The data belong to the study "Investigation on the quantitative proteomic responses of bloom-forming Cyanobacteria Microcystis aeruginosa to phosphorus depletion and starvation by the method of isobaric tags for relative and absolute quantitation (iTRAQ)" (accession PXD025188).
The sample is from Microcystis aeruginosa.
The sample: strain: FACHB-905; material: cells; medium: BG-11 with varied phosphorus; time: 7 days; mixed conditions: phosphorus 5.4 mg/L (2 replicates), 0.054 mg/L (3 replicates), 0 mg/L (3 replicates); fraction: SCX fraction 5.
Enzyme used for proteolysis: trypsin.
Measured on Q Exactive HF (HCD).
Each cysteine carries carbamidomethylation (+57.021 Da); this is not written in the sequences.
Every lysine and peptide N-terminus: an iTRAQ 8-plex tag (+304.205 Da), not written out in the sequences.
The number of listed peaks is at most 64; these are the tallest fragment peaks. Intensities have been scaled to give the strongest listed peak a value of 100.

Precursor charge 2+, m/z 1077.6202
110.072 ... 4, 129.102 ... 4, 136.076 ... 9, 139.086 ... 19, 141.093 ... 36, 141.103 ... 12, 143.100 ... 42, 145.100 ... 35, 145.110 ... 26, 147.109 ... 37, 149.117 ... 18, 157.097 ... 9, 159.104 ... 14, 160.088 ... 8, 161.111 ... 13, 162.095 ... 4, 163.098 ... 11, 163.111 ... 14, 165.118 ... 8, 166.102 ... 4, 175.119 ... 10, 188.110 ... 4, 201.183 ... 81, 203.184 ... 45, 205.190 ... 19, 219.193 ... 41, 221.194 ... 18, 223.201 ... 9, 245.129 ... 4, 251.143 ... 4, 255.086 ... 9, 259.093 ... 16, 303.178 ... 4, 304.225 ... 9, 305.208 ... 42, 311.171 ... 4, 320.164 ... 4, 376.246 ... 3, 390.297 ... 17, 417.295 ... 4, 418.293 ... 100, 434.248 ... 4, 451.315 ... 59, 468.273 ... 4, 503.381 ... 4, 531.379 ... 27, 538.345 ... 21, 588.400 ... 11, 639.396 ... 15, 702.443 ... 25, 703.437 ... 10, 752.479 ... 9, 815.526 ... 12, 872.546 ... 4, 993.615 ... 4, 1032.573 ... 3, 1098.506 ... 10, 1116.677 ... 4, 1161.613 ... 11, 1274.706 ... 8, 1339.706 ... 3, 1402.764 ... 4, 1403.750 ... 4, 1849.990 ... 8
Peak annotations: 418.29 is b1, 451.32 is y1, 531.38 is b2, 702.44 is b4, 538.35 is y2, 390.30 is a1, 639.40 is y3, 815.53 is b5, 1161.61 is b8, 588.40 is b3, 752.48 is y4, 1274.71 is b9, 993.62 is y6, 1402.76 is b10, 872.55 is b6, 503.38 is a2, 1032.57 is b7, 1339.71 is y9
Interpretation: ILGNLGCELQLTSK - 0.99
Molecular formula: C80[13C]14H164N24[15N]2O28S | Error: -3.8 ppm | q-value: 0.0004 | Taxon: Microcystis aeruginosa | Neutral mass: 2153.226 Da | Residues whose order the peaks leave open: none